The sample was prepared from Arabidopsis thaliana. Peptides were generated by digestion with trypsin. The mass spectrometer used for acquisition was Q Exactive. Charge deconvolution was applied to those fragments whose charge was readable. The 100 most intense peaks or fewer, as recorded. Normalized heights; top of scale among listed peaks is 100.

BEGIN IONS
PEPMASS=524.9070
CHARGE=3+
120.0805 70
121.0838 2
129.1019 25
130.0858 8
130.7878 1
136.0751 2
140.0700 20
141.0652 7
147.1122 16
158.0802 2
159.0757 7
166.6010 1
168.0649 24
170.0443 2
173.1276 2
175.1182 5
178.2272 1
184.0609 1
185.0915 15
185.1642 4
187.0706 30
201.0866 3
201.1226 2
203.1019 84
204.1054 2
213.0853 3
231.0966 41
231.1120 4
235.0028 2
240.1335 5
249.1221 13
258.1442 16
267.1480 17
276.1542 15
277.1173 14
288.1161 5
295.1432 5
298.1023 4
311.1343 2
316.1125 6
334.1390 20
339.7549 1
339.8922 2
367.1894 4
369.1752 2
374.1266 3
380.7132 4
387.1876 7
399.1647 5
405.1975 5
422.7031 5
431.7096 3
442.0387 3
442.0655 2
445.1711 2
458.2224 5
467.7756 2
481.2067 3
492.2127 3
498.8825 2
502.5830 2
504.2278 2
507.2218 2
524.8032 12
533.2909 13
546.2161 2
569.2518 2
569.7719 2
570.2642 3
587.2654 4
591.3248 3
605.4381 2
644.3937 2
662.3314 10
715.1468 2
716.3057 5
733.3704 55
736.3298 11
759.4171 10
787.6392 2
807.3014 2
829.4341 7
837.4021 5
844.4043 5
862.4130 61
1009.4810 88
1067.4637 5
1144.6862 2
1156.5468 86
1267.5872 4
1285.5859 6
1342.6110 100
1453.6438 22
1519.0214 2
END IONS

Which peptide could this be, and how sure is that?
{"TEGEFFEAEKEEK": 0.99}

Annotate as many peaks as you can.
- Imm-F, 120.0805
- Imm-F iso1, 121.0838
- y1-18, 129.1019
- y1-17, 130.0858
- y1, 147.1122
- internal EG-28, 159.0757
- internal EG, 187.0706
- internal EA, 201.0866
- y3^2, 203.1019
- b2-18, 213.0853
- b2, 231.0966
- internal EF-28, 249.1221
- y2-18, 258.1442
- y4^2, 267.1480
- y2, 276.1542
- internal EF, 277.1173
- b3, 288.1161
- internal FF, 295.1432
- internal EGE-18, 298.1023
- internal EGE, 316.1125
- internal GEF, 334.1390
- y6^2, 367.1894
- y3-18, 387.1876
- y3, 405.1975
- y7-18^2, 422.7031
- y7^2, 431.7096
- internal EAEK, 458.2224
- internal GEFF, 481.2067
- y4, 533.2909
- b5-18, 546.2161
- y9-18^2, 569.7719
- y9-17^2, 570.2642
- y5, 662.3314
- y6, 733.3704
- y12^2, 736.3298
- y7-18, 844.4043
- y7, 862.4130
- y8, 1009.4810
- y9, 1156.5468
- y10-18, 1267.5872
- y10, 1285.5859
- y11, 1342.6110
- y12-18, 1453.6438

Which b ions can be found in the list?
b2 and b3.